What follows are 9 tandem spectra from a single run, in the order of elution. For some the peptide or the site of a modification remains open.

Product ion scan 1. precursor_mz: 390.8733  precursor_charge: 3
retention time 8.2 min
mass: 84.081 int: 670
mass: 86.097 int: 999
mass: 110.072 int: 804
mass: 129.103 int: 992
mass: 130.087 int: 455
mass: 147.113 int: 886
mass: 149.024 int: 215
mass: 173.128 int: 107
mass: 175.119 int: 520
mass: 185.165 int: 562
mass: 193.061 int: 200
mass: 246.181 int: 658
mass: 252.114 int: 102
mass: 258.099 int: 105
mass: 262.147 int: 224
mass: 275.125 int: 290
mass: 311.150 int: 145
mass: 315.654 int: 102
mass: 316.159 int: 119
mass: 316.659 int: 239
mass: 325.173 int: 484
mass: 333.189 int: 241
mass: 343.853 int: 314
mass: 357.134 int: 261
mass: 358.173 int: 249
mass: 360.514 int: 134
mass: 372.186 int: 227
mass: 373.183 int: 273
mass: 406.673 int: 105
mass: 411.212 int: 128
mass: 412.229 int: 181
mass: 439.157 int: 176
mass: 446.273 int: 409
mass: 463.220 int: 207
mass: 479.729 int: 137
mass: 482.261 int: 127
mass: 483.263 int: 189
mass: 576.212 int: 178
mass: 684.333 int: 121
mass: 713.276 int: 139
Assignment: unassigned

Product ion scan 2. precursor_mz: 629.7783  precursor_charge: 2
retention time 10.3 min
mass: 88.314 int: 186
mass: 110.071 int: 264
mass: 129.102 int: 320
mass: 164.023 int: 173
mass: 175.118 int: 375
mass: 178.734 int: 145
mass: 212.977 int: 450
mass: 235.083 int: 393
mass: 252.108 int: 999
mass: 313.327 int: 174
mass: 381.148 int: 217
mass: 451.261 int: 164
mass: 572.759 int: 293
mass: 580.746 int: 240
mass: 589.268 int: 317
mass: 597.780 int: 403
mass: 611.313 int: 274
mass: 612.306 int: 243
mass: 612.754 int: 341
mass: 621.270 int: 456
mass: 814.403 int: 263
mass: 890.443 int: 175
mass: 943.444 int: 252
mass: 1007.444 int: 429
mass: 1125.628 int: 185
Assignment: no reliable match

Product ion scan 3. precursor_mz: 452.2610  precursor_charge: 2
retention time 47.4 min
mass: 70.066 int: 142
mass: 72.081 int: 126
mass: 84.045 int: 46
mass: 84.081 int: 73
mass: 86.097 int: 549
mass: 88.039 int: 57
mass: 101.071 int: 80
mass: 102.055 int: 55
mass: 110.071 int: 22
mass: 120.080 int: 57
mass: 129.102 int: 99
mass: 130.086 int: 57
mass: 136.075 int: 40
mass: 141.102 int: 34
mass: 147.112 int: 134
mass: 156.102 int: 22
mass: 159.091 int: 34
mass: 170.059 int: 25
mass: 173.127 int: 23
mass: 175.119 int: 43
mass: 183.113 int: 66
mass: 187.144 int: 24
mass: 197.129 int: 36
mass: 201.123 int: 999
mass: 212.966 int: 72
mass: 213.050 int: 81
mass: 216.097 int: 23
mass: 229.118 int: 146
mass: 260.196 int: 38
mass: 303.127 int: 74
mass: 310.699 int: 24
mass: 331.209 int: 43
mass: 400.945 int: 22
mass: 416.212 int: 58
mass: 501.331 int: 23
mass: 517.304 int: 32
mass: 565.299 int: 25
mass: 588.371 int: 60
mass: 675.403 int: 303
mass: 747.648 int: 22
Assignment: DLSSQLLK
P(correct): 80%
Fragment ions:
  84.045 imm Q-NH3
  84.081 imm K-NH3
  86.097 imm L/I
  88.039 a1
  101.071 imm Q
  129.102 y1-H2O
  130.086 y1-NH3
  147.112 y1
  201.123 a2
  216.097 int SQ
  229.118 b2
  260.196 y2
  303.127 int SSQ
  416.212 int LSSQ
  588.371 y5
  675.403 y6

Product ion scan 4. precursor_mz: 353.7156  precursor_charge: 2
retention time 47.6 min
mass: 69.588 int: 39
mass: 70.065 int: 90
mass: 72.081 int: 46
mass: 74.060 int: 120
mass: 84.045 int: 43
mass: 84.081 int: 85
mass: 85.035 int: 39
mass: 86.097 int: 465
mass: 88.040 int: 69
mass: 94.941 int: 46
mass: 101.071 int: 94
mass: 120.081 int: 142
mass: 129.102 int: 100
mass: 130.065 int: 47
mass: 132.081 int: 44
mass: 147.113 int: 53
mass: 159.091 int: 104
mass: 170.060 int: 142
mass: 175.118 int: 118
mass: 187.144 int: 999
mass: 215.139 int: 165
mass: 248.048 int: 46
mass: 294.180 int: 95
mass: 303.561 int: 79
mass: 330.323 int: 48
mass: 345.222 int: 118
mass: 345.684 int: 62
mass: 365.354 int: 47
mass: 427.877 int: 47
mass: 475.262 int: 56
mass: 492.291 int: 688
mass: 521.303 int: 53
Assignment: KGGIGFK
P(correct): 50%
Fragment ions:
  84.081 imm K-NH3
  86.097 imm L/I
  120.081 imm F
  129.102 y1-H2O
  147.113 y1
  294.180 y2
  521.303 y5

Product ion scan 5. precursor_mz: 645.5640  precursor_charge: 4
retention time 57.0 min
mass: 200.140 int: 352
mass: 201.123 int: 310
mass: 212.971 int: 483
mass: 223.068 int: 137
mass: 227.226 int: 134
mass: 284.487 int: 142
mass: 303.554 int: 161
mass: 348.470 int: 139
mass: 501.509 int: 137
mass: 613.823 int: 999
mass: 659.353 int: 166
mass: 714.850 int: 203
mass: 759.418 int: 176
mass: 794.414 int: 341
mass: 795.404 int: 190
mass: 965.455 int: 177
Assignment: NLM[Oxidation]ALDKDSFSDPYAHVSFLHR
P(correct): 60%
Fragment ions:
  200.140 a2
  613.823 y10²⁺
  659.353 y5
  714.850 y12²⁺

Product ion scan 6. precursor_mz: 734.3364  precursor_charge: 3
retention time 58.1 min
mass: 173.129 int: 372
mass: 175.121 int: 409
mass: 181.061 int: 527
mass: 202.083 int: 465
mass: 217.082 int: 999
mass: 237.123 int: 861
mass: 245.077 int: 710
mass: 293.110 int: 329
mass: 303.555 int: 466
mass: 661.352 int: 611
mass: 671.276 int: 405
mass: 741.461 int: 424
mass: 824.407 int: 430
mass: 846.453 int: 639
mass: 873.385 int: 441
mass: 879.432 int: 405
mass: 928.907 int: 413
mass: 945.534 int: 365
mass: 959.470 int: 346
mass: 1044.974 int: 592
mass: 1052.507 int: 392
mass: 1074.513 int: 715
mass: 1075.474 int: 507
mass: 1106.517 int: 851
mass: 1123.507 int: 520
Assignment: unknown

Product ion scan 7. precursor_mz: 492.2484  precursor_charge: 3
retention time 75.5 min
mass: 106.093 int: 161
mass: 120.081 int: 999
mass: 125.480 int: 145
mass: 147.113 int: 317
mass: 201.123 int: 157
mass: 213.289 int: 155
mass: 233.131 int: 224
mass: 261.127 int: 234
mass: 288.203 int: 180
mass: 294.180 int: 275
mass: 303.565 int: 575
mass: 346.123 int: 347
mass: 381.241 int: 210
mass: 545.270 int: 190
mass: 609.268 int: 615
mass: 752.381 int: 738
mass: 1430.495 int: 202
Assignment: not identified

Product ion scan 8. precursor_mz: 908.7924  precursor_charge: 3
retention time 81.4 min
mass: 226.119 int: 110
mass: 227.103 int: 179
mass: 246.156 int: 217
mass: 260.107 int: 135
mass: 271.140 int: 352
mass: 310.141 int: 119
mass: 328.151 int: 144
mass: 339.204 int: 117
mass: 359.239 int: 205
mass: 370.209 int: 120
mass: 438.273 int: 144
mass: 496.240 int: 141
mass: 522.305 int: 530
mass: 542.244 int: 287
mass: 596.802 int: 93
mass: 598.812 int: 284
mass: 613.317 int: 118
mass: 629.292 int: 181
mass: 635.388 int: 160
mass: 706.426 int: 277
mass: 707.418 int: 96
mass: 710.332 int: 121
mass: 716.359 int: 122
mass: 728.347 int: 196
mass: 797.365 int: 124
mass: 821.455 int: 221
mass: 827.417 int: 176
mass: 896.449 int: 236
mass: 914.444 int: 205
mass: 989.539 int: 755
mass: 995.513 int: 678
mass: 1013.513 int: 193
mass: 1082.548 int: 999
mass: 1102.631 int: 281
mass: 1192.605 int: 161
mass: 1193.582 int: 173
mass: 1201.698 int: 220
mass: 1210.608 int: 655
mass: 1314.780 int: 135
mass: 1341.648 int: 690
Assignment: no reliable match

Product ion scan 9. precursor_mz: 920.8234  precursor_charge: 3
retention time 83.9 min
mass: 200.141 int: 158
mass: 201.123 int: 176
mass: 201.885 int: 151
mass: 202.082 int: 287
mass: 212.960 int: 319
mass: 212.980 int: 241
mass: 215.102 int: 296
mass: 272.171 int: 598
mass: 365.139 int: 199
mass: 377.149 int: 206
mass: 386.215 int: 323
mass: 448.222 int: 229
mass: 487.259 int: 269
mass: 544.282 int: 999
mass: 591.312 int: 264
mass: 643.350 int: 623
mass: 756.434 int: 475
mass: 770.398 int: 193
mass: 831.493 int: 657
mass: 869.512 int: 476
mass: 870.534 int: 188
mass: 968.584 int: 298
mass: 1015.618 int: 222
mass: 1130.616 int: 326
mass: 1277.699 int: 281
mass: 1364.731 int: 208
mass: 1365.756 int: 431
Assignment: no reliable match

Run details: Origin (species): Bos taurus. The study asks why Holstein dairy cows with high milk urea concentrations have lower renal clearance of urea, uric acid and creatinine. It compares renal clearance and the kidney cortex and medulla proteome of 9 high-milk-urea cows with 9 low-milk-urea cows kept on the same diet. Recorded for this sample: strain: German Holstein; material: kidney cortex and medulla; medium: total mixed ration, 15% crude protein. Enzymatic digestion was performed using trypsin. Instrument for these spectra: Q Exactive HF.